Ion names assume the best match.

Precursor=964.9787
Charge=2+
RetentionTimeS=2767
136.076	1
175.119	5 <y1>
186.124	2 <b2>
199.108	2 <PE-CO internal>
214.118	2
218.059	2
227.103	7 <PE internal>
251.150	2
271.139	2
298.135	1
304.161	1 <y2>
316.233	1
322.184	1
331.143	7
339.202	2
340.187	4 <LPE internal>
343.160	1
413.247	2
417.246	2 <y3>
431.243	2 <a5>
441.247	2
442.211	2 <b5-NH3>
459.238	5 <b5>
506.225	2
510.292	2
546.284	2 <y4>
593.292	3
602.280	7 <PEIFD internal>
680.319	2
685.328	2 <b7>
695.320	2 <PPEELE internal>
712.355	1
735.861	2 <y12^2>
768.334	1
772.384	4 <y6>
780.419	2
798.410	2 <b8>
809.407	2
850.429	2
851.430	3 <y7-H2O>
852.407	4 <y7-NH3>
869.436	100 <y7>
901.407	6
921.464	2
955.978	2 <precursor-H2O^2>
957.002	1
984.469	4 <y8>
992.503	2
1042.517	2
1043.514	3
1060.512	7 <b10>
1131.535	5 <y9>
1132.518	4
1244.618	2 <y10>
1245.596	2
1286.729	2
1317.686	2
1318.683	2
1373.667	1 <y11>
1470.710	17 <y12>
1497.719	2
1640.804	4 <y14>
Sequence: GKCGLPEIFDPPEELER
Chance of being right: 99%
Mods: none; Mass error: +4.1 ppm; Share of listed intensity explained: 74%; Bond coverage: 13 of 16; Taxon: Homo sapiens

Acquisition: The sample is from Homo sapiens. Sample conditions: strain: HEK293T; material: cells; treatment: paclitaxel (mitotic arrest); time: mitosis; medium: DMEM with 10% fetal bovine serum; extract: anti-FLAG immunoprecipitation, in-gel digest. The sample was digested using trypsin. The measurements used Q Exactive HF as the mass spectrometer and HCD for fragmentation.